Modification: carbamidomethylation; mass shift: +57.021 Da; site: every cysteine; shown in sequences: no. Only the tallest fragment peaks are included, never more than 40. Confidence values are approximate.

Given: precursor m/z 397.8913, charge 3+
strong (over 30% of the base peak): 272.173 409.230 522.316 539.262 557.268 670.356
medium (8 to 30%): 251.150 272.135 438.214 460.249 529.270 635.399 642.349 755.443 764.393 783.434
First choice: RDPSTIIHPR
Match confidence: 0.99
Precursor error: +0.1 ppm | Intensity explained: 93% | Backbone bonds with an ion: 5 of 9 | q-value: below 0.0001 | Source protein: Alpha-1,4 glucan phosphorylase (glgP, Q1D055) | Organism: Myxococcus xanthus | Measured neutral mass: 1190.652 Da
Explained peaks:
- 557.268: b5+
- 522.316: y4+
- 272.173: y2+
- 409.230: y3+
- 670.356: b6+
- 539.262: b5-H2O+
- 635.399: y5+
- 272.135: b2+
- 783.434: b7+
- 438.214: b4-H2O+
- 251.150: internal-IH
- 755.443: a7+
- 529.270: a5+

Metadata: The sample was prepared from Myxococcus xanthus DK 1622. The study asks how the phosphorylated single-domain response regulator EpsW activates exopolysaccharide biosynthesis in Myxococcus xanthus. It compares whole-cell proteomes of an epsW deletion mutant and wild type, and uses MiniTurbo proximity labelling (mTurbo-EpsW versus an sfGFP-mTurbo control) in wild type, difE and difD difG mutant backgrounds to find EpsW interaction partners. Recorded for this sample: strain: DK1622 background; material: cells. Protease: trypsin. These are HCD spectra acquired on Orbitrap Exploris 480.